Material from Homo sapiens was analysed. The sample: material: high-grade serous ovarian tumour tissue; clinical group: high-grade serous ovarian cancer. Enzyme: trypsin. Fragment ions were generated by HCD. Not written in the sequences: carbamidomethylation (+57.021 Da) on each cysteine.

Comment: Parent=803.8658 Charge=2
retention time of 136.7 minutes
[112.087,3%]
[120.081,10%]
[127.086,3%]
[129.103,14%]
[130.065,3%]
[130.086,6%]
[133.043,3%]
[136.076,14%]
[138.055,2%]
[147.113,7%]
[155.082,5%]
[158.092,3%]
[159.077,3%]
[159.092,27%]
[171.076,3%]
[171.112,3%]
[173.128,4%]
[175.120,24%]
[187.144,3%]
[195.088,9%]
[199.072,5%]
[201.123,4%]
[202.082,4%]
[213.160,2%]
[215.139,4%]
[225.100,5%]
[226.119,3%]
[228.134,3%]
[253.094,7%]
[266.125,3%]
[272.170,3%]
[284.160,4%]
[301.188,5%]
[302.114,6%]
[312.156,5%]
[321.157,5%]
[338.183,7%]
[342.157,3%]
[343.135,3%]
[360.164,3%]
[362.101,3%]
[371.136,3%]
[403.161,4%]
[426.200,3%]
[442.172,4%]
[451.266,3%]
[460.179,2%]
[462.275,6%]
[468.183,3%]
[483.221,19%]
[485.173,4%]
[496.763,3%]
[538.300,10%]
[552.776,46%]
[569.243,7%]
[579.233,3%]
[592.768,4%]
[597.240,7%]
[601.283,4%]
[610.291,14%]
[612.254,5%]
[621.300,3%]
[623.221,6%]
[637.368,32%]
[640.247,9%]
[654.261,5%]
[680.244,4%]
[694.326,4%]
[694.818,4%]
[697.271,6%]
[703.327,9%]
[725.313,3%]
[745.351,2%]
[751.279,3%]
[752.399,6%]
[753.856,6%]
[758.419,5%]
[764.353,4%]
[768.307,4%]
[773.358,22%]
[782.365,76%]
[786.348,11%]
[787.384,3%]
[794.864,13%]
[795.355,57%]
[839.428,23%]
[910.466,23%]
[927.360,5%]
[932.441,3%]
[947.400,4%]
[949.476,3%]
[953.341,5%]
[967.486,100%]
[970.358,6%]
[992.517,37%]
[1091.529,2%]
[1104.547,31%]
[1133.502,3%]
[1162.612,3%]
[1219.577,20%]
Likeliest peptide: (carb)-GTWDHGASDVSLYR
Match probability: 99%
Alternative assignments: none
Theoretical neutral mass: 1605.7172 Da; Matched intensity: 59%; Bonds covered: 13 of 13; Source protein: Collagen alpha-1(XII) chain (COL12A1, Q99715); Position in protein: 1673-1686; Organism: Homo sapiens; Order not shown by the fragments: none
Marked peaks:
R-NH3 immonium: 112.087
Y immonium: 136.076
y1-NH3: 158.092
internal AS: 159.077
W immonium: 159.092
internal SL-CO: 173.128
y1: 175.120
internal HG: 195.088
internal SL: 201.123
b2: 202.082
internal DH-CO: 225.100
internal DH: 253.094
internal HGA: 266.125
internal WD: 302.114
y2-NH3: 321.157
y2: 338.183
a3: 360.164
internal TWD: 403.161
y3: 451.266
y4: 538.300
y10++: 552.776
y11-H2O++: 601.283
y11++: 610.291
a5: 612.254
y5: 637.368
b5: 640.247
y12-H2O++: 694.326
y12-NH3++: 694.818
b6: 697.271
y12++: 703.327
y6: 752.399
y13++: 753.856
b7: 768.307
precursor-H2O++: 794.864
precursor-NH3++: 795.355
y7: 839.428
y8: 910.466
y9-H2O: 949.476
y9: 967.486
y10: 1104.547
y11: 1219.577